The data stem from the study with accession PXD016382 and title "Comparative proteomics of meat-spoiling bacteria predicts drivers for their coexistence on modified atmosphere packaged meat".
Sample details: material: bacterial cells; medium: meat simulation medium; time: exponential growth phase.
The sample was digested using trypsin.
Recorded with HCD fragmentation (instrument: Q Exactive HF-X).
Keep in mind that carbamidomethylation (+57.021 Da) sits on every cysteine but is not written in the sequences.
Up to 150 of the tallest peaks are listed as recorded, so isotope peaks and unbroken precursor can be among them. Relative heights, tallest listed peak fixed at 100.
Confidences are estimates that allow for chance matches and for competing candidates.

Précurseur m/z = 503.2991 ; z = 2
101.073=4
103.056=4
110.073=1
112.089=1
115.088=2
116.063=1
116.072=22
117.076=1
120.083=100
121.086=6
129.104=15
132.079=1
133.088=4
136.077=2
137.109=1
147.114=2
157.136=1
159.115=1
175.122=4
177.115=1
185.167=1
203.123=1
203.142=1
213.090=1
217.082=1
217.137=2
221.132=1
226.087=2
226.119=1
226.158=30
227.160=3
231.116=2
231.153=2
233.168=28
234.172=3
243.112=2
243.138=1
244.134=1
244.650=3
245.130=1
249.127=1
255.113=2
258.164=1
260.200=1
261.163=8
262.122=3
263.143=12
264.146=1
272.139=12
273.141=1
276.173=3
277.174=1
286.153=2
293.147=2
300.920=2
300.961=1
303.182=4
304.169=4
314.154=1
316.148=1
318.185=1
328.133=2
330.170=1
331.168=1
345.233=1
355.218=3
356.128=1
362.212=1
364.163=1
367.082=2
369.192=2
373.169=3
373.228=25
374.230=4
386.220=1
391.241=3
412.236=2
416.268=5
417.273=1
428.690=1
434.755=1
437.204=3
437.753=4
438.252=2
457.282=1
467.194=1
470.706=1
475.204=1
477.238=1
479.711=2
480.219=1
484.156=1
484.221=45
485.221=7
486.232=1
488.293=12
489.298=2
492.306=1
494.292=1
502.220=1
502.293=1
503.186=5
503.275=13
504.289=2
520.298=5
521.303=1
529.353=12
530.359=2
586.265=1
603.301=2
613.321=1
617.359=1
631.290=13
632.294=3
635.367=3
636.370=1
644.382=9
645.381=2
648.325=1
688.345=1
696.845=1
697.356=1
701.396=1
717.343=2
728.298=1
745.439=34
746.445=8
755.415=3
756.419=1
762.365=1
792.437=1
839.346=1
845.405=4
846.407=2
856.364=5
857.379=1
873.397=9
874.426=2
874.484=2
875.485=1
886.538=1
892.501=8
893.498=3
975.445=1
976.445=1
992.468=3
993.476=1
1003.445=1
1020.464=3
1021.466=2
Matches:
- LFTDLIQR: 98%
Mods: none
Theoretical neutral mass: 1004.5655 Da
Mass error: +18.0 ppm
Explained intensity: 33%
From protein: Gamma-glutamyl-gamma-aminobutyrate hydrolase family protein (RAK27_00410, A0AAW9JNQ5)
Residues: 230-237
Taxon: Carnobacterium maltaromaticum
Neutral mass: 1004.584 Da
Specificity: one end was not made by the enzyme
Order taken from the database: none
Assignments:
  120.083 imm F
  233.168 a2
  529.353 y4
  644.382 y5
  892.501 y7
  261.163 b2
  121.086 imm F 13C
  416.268 y3
  175.122 y1
  437.753 y7-18(2+)
  101.073 imm Q
  303.182 y2
  234.172 a2 13C
  893.498 y7 13C
  286.153 y2-17
  645.381 y5 13C
  874.484 y7-18
  438.252 y7-18(2+) 13C
  530.359 y4 13C
  330.170 int(TDL)
  494.292 precursor-18(2+)
  875.485 y7-18 13C
  112.089 imm R-17
  477.238 b4
  362.212 b3
  417.273 y3 13C